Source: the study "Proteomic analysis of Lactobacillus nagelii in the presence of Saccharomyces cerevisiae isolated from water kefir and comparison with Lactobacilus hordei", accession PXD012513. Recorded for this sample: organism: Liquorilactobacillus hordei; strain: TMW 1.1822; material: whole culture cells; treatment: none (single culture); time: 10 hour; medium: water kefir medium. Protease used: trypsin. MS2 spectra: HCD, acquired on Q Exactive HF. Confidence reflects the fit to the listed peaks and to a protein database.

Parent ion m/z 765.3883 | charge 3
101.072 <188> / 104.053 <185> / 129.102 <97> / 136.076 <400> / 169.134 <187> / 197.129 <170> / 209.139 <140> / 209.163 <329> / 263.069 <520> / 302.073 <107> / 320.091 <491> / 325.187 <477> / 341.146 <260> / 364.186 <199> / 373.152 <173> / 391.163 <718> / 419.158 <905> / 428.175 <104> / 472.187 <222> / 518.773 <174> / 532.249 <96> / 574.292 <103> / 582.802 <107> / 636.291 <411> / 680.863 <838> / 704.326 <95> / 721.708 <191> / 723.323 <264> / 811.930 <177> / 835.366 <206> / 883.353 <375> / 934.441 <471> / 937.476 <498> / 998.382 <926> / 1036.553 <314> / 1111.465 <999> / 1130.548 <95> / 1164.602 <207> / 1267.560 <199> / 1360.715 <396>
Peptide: MPNESIYVPVQVGTNKENFK
Certainty: 0.90
Error: +0.8 ppm
Share of listed intensity explained: 53%
Organism: Liquorilactobacillus hordei
Neutral mass: 2293.143 Da
Fragment ions: 101.07 is immonium Q, 104.05 is immonium M, 129.10 is y1-H2O, 136.08 is immonium Y, 325.19 is internal PVQ, 341.15 is internal PNE, 364.19 is internal SIY, 373.15 is internal ENF-H2O, 391.16 is internal ENF, 428.18 is internal PNES, 472.19 is b4, 518.77 is y9 2+, 574.29 is y10-NH3 2+, 582.80 is y10 2+, 680.86 is y12 2+, 704.33 is internal PNESIY, 721.71 is y19 3+, 811.93 is y14 2+, 835.37 is b7, 934.44 is b8, 937.48 is y8, 1036.55 is y9, 1130.55 is b10, 1164.60 is y10, 1360.72 is y12